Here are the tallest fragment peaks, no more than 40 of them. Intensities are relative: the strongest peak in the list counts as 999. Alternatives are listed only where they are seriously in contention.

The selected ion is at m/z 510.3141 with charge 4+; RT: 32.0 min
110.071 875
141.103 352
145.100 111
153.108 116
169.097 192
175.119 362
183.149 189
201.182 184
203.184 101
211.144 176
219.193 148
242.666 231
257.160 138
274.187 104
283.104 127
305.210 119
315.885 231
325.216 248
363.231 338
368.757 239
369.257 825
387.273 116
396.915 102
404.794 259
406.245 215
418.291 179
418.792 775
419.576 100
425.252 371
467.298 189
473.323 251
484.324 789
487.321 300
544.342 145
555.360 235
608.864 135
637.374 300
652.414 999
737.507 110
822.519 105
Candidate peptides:
1) [iTRAQ8plex]-K[iTRAQ8plex]VHNEGLPAPIVR	99%
Modifications: an iTRAQ 8-plex tag on the N-terminus and an iTRAQ 8-plex tag on K1 | Monoisotopic mass: 2037.2309 Da | Precursor error: -1.7 ppm | Bonds covered: 12 of 12 | Precursor neutral mass: 2037.227 Da | Specificity: one end was not made by the enzyme | Residues whose order the peaks leave open: none
Peak annotations: 110.07 immonium H, 141.10 PA-CO internal, 169.10 PA internal, 175.12 y1+, 183.15 LP-CO internal, 211.14 LP internal, 242.67 y4++, 257.16 y2-NH3+, 274.19 y2+, 305.21 intact tag, 325.22 b3+++, 363.23 b4+++, 369.26 b1++, 387.27 y3+, 406.25 b5+++, 418.79 b2++, 425.25 b6+++, 467.30 y4-NH3+, 484.32 y4+, 487.32 b3++, 544.34 b4++, 555.36 y5+, 608.86 b5++, 637.37 b6++, 652.41 y6+, 737.51 b1+, 822.52 y8+

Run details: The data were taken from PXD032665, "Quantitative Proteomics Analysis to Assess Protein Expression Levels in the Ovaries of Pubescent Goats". Material from Capra hircus was analysed. Sample details: strain: Anhui white goat; material: ovary; itraq mix: prepubertal and pubertal ovaries. Proteolysis: trypsin. MS used: Q Exactive HF.